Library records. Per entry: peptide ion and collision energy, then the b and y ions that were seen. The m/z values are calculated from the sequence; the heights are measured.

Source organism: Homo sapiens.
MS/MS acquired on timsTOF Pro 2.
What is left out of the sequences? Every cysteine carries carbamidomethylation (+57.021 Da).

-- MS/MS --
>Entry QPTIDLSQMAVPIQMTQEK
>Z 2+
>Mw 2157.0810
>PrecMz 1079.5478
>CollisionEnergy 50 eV
m/z	intensidade	atribuição
404.21	49	y3
636.30	100	y5
668.36	28	b6
764.36	57	y6
883.45	68	b8
974.50	64	y8
1085.53	32	b10
1144.60	38	y10
1184.60	40	b11
1403.70	13	y12

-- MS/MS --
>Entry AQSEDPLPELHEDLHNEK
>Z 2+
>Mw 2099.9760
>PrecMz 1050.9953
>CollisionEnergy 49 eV
m/z	intensidade	atribuição
390.20	71	y3
527.26	76	y4
531.20	71	b5
741.34	77	b7
838.39	100	b8
1134.55	39	y9

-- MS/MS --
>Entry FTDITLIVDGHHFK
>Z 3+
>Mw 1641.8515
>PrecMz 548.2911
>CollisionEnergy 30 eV
m/z	intensidade	atribuição
294.18	80	y2
364.15	100	b3
431.24	35	y3
476.75	83	y8^2
568.30	60	y4
578.28	71	b5
625.32	60	y5
640.36	7	y11^2
691.37	38	b6
740.35	39	y6
804.45	51	b7
839.42	34	y7
952.50	68	y8
1065.58	29	y9
1166.63	23	y10

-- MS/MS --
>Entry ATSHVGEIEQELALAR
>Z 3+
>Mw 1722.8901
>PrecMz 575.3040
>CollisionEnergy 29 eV
m/z	intensidade	atribuição
359.24	100	y3
430.28	61	y4
462.72	32	b9^2
543.36	78	y5
553.27	8	b6
591.28	29	b11^2
672.40	36	y6
682.32	51	b7
683.34	27	b13^2
795.40	72	b8
800.46	15	y7
924.44	34	b9
929.51	26	y8
1052.50	22	b10
1181.54	23	b11

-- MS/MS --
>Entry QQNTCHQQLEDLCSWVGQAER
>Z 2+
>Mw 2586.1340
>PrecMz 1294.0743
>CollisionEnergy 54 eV
m/z	intensidade	atribuição
503.26	54	y4
659.35	34	y6
769.30	100	b6
845.43	35	y7
1205.57	60	y10

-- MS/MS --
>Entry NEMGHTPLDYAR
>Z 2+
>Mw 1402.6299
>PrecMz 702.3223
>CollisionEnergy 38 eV
m/z	intensidade	atribuição
409.22	86	y3
524.25	29	y4
569.21	34	b5
670.26	38	b6
734.38	36	y6
835.43	100	y7
972.49	31	y8
995.43	33	b9
1029.51	30	y9
1160.55	21	y10

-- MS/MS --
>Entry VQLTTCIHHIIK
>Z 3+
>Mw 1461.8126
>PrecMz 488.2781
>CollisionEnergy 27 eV
m/z	intensidade	atribuição
228.13	23	b2
260.20	10	y2
324.20	20	y5^2
341.22	23	b3
373.28	22	y3
442.27	13	b4
460.76	58	y7^2
510.34	36	y4
511.28	60	y8^2
543.31	7	b5
561.81	100	y9^2
602.32	28	b10^2
618.35	51	y10^2
647.40	50	y5
682.38	39	y11^2
760.48	45	y6
920.51	31	y7
953.49	14	b8
1021.56	28	y8
1090.55	17	b9
1122.61	32	y9